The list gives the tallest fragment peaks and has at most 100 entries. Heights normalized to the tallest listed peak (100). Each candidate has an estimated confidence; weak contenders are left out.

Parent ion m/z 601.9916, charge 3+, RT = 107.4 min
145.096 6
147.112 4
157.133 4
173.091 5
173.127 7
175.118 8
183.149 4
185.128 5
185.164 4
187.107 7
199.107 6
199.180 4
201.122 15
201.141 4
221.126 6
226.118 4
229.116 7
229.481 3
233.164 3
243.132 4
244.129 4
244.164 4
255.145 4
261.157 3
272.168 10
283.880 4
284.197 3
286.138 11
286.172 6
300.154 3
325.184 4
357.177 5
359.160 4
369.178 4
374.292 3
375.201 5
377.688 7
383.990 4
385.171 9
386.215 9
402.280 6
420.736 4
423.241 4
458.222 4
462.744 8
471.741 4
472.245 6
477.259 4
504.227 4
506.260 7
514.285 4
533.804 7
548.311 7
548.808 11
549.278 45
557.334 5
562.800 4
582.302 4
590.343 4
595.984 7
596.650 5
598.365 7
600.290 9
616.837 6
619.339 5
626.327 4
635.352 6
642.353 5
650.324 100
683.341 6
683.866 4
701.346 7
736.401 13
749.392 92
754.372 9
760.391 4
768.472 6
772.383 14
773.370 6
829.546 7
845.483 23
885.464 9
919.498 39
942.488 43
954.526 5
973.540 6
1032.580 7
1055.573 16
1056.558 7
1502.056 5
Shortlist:
1) GK(+58.01)DLQTALGIVTYNPR (confidence 75%)
Observed mass: 1802.953 Da
Assignments:
mz,ion
145.10,TA-CO internal
157.13,AL-CO internal
173.09,TA internal
173.13,VT-CO internal
175.12,y1
185.13,AL internal
201.12,VT internal
226.12,b2-H2O
229.12,DL internal
244.13,b2
255.15,y2-NH3
272.17,y2
284.20,LGI internal
357.18,DLQ internal
359.16,b3
375.20,y6^2
377.69,b7-H2O^2
386.22,y3
458.22,DLQT internal
462.74,b9-H2O^2
471.74,b9^2
472.25,b4
549.28,y4
595.98,precursor-H2O^3
619.34,b12-H2O^2
650.32,y5
683.34,b6-H2O
701.35,b6
749.39,y6
754.37,b7-H2O
772.38,b7
885.46,b8
919.50,y8
942.49,b9
1032.58,y9
1055.57,b10

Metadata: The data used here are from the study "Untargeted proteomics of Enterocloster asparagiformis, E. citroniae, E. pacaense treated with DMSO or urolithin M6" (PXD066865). Sample details: material: cell lysate; treatment: vehicle (DMSO); time: 4 h. The proteins had been digested by trypsin. The instrument was Orbitrap Fusion.